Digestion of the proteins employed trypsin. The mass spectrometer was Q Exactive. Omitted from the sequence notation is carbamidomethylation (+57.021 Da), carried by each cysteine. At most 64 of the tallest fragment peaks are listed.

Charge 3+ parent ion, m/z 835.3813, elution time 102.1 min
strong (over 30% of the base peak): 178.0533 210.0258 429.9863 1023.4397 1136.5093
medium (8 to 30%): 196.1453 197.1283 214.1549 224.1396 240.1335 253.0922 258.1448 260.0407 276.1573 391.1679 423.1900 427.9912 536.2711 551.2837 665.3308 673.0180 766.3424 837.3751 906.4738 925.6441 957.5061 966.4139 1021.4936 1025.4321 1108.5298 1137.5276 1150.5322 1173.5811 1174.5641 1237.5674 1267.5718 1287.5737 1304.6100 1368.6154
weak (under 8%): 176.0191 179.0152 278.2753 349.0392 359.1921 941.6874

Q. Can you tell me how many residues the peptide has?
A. It has 21 residues.

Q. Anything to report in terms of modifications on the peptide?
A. Yep: oxidation on M19.

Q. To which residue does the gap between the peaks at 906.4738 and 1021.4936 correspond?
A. The observed gap, 115.0198, agrees with the residue mass of aspartate (D), 115.0269.

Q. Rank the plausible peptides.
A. MREFMAAEGIMSEDQLNKM(ox)EK
Probability: 0.99

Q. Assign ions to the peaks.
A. 1023.4397 = b9, 1136.5093 = b10, 1237.5674 = y10, 665.3308 = y5, 766.3424 = b6, 1173.5811 = y10-64, 258.1448 = y2-18, 1368.6154 = y11, 837.3751 = b7, 966.4139 = b8, 1021.4936 = y8, 1108.5298 = a10, 423.1900 = y3, 1150.5322 = y9, 957.5061 = y8-64, 1267.5718 = b11, 1304.6100 = y11-64, 551.2837 = y4, 906.4738 = y7, 276.1573 = y2, 359.1921 = y3-64

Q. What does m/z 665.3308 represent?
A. Identity of m/z 665.3308: y5 - the last 5 residues (NKMEK), charge 1+.

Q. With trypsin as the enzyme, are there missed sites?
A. Missed sites: 2, after R2 and K18.